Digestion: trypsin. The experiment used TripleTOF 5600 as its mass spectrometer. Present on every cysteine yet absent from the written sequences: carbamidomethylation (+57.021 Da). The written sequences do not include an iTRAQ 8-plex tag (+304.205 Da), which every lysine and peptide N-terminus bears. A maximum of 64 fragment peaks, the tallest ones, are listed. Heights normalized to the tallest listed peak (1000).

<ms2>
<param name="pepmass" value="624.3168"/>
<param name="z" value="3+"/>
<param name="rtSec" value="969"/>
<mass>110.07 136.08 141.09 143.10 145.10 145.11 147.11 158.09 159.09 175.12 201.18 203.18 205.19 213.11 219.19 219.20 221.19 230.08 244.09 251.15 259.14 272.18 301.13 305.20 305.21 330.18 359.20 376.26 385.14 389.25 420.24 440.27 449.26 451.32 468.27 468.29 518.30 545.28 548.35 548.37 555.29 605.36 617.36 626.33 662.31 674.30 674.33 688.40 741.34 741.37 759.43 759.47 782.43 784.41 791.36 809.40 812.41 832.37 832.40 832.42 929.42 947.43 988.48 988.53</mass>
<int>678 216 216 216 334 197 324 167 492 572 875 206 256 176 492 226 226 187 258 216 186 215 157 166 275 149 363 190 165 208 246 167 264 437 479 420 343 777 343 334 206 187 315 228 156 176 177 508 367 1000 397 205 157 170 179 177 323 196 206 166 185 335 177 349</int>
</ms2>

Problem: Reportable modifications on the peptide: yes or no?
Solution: No, there is none to report.

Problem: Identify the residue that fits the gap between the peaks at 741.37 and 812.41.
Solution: Peak-to-peak difference 71.04; matches alanine (A), residue mass 71.04.

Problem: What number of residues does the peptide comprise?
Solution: The peptide is 16 residues long.

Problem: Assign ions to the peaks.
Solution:
175.12 y1 +R
389.25 y3 +LT
518.30 y4 +E
617.36 y5 +V
688.40 y6 +A
759.43 y7 +A
741.37 b4
812.41 b5 +A
259.14 y2-17
440.27 a1
784.41 a5
244.09 internal-GDA
136.08 imm Y
305.21 intact tag

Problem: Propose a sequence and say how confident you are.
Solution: YSADAAGGDAAVELTR
Match probability: 99%
Other candidates: n/a

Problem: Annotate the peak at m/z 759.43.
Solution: The ion observed at m/z 759.43 is y7. It represents the last 7 residues (AAVELTR), charge 1+.